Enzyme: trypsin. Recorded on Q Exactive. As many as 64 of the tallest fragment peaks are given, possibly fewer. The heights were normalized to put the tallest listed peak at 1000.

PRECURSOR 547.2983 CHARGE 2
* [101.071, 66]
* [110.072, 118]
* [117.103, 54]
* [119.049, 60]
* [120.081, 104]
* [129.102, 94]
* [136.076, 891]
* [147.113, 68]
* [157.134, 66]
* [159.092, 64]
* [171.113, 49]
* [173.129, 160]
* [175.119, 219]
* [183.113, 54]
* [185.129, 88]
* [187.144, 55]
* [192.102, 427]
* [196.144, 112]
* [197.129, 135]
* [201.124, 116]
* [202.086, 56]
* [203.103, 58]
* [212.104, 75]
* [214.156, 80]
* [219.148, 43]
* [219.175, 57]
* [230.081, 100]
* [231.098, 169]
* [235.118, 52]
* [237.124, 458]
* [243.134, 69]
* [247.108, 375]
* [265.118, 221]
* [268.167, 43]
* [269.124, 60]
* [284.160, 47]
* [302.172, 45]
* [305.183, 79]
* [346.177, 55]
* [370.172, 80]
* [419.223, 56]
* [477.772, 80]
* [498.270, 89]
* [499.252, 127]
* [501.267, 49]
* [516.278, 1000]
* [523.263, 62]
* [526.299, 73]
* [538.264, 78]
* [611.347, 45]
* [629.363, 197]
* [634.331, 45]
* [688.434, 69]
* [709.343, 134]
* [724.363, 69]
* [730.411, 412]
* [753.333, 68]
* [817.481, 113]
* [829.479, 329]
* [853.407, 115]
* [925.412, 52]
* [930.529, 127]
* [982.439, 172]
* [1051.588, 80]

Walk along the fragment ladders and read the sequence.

The uncharged mass of the precursor at m/z 547.2983 (2+) is 1092.582 Da.

y ions, from the C-terminus, starting at water plus a proton (19.018):
y1 147.113: +128.095 = K
y3 305.183: +158.070 = a gap that fits A + S, or G + T (order open)
y4 419.223: +114.040 = N
y5 516.278: +97.055 = P
y6 629.363: +113.085 = L/I
y7 730.411: +101.048 = T
y8 829.479: +99.068 = V
y9 930.529: +101.050 = T
Remaining mass between the last y ion and MH+: 163.06 = Y

So far the sequence reads YTVTLPN[gap 158.070]K, with masses in place of the unread parts. Mass does not tell L from I, so L stands for either.

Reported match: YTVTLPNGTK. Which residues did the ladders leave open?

GT accounts for the 158.070 gap (calc. 158.069).
Peptide mass: 1092.582 Da (calculated).

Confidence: 0.99
Fragment annotation: 129.102 y1-18 | 136.076 imm Y | 147.113 y1 | 173.129 int TV-28 | 183.113 int TV-18 | 201.124 int TV | 212.104 int PN | 237.124 a2 | 247.108 b2-18 | 265.118 b2 | 269.124 int PNG | 284.160 int TVT-18 | 302.172 int TVT | 305.183 y3 | 346.177 b3-18 | 370.172 int PNGT | 419.223 y4 | 498.270 y5-18 | 499.252 y5-17 | 516.278 y5 | 611.347 y6-18 | 629.363 y6 | 730.411 y7 | 829.479 y8 | 930.529 y9